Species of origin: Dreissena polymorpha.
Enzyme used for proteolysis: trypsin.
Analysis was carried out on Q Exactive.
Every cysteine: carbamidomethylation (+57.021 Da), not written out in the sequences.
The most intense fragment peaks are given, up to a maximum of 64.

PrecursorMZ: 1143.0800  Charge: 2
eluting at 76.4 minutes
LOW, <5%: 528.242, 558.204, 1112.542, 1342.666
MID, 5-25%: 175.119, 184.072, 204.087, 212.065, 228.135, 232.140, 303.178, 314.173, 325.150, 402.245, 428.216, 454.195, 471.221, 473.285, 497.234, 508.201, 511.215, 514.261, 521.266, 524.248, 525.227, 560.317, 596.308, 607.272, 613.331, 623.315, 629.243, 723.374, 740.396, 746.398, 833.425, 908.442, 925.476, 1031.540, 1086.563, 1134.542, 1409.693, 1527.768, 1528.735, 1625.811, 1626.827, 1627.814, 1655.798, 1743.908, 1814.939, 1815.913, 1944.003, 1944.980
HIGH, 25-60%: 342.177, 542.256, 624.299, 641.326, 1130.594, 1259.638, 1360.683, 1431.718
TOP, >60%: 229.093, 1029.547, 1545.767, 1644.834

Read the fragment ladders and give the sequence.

The neutral mass of the precursor (m/z 1143.0800, 2+) is 2284.145 Da.

y ladder, starting at 19.018 for water plus a proton, read from the C-terminus:
y1 175.119: +156.101 = R
y2 232.140: +57.021 = G
y3 303.178: +71.038 = A
y4 402.245: +99.067 = V
y5 473.285: +71.040 = A
y6 560.317: +87.032 = S
y7 746.398: +186.081 = W
y8 833.425: +87.027 = S
y10 1029.547: +196.122 = a gap that fits P + V (order open)
y11 1130.594: +101.047 = T
y12 1259.638: +129.044 = E
y13 1360.683: +101.045 = T
y14 1431.718: +71.035 = A
y15 1545.767: +114.049 = N
y16 1644.834: +99.067 = V
y17 1743.908: +99.074 = V
y18 1814.939: +71.031 = A
From the last y ion up to MH+: 470.21 = a gap (residues unknown)

With a proton (1.007) as the starting point, the b ladder from the N-terminus reads:
b2 229.093: +228.086 = a gap that fits M + P, or N + N (order open)
b3 342.177: +113.084 = L/I
b4 471.221: +129.044 = E
b5 542.256: +71.035 = A
b6 641.326: +99.070 = V
b7 740.396: +99.070 = V
b9 925.476: +185.080 = a gap that fits A + N, or G + Q (order open)

What the steps support is [228.086]LEAVVNATET[196.122]SWSAVAGR; they leave the rest open. L is written for L/I.

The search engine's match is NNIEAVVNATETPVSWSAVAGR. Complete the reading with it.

228.086 = NN (calculated 228.086)
196.122 = PV (calculated 196.121)
Peptide mass: 2284.145 Da (calculated).

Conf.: 0.99
Annotated peaks:
1545.767	y15
1644.834	y16
1029.547	y10
229.093	b2
1360.683	y13
1130.594	y11
1431.718	y14
342.177	b3
542.256	b5
1259.638	y12
641.326	b6
624.299	b6-NH3
1743.908	y17
303.178	y3
471.221	b4
833.425	y8
525.227	b5-NH3
1814.939	y18
1528.735	y15-NH3
560.317	y6
175.119	y1
325.150	b3-NH3
1944.003	y19
314.173	internal-IEA
232.140	y2
1627.814	y16-NH3
454.195	b4-NH3
925.476	b9
746.398	y7
740.396	b7
723.374	b7-NH3
212.065	b2-NH3
402.245	y4
1527.768	y15-H2O
613.331	a6
623.315	b6-H2O
473.285	y5
1626.827	y16-H2O
428.216	internal-NIEA
908.442	b9-NH3
514.261	a5
228.135	internal-NI
524.248	b5-H2O
1342.666	y13-H2O